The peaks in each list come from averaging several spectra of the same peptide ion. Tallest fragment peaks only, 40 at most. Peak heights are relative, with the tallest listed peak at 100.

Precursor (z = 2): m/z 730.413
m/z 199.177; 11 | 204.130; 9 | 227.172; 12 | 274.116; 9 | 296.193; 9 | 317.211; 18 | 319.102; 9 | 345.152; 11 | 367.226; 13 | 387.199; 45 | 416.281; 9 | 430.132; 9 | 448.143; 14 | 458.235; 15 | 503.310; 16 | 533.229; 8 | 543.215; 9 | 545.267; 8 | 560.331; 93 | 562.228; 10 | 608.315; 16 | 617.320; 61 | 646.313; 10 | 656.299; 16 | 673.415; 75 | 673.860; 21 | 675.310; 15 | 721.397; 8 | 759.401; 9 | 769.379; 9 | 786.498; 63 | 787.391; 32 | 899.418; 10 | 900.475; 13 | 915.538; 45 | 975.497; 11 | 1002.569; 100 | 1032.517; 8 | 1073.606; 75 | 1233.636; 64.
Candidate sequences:
1. ILC(cam)ASELIGSVIGK (secure)
Modified residues: carbamidomethylation on C3; Backbone bonds with an ion: 12 of 13; Order taken from the database: G13-K14
Identified fragments: 204.130: y2, 317.211: y3, 416.281: y4, 503.310: y5, 560.331: y6, 673.415: y7, 786.498: y8, 915.538: y9, 1002.569: y10, 1073.606: y11, 1233.636: y12, 617.320: y12^2, 673.860: y13^2, 227.172: b2, 387.199: b3, 458.235: b4, 545.267: b5, 787.391: b7, 900.475: b8, 608.315: y12-H2O^2, 656.299: b6-H2O, 769.379: b7-H2O, 199.177: a2, 759.401: a7, 721.397: prec-H2O^2, 274.116: internal LC(cam), 319.102: internal C(cam)AS, 345.152: internal LC(cam)A, 448.143: internal C(cam)ASE

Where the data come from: Sample origin: Zea mays. Fragmentation by CID.